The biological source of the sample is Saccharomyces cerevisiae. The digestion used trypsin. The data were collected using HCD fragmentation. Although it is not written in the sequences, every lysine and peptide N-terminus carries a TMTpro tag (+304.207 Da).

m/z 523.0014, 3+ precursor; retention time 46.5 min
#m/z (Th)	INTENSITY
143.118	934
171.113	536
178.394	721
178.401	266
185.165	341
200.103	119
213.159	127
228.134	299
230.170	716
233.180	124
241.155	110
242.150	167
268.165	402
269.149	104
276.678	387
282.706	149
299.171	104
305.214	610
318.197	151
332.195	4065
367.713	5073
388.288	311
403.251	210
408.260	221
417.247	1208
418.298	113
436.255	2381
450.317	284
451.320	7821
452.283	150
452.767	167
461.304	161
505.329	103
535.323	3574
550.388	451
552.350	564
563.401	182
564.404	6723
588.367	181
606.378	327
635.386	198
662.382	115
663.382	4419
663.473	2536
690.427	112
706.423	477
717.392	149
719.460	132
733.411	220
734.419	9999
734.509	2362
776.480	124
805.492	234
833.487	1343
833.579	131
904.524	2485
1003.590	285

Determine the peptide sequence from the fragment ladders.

Given a precursor m/z of 523.0014 and a charge of 3+, the neutral mass equals 1565.982 Da.

y-ion series, C-terminus onward, starting at 19.018 (water plus a proton):
y1 451.320: +432.302 = K(+304.21)
y2 564.404: +113.084 = L/I
y3 663.473: +99.069 = V
y4 734.509: +71.036 = A
y5 833.579: +99.070 = V
The gap from the last y ion to the whole peptide (MH+) is 733.41, which corresponds to a gap of unknown composition

b series, read from the N-terminus, beginning at a proton (1.007):
b1 436.255: +435.248 = M with the terminal +304.21
b2 535.323: +99.068 = V
b3 663.382: +128.059 = Q
b4 734.419: +71.037 = A
b5 833.487: +99.068 = V
b6 904.524: +71.037 = A
b7 1003.590: +99.066 = V
Delta mass, final b ion to full peptide (MH+ minus water): 545.39 = a gap that may be K(+304.21) + L/I (this step gives no order)

The match is MVQAVAVLK (calculated mass 1565.982 Da). Note that the steps do not separate L from I.

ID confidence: near certain
Matched peaks:
451.320	y1 +K
564.404	y2 +L
282.706	y2(2+)
663.473	y3 +V
734.509	y4 +A
833.579	y5 +V
436.255	b1 +M
535.323	b2 +V
663.382	b3 +Q
734.419	b4 +A
833.487	b5 +V
904.524	b6 +A
1003.590	b7 +V
717.392	b4-NH3
408.260	a1
635.386	a3
706.423	a4
805.492	a5
143.118	internal AV-CO
171.113	internal AV
185.165	internal VL-CO
200.103	internal QA
213.159	internal VL
228.134	internal VQ
242.150	internal AVA
299.171	internal VQA
305.214	cleaved tag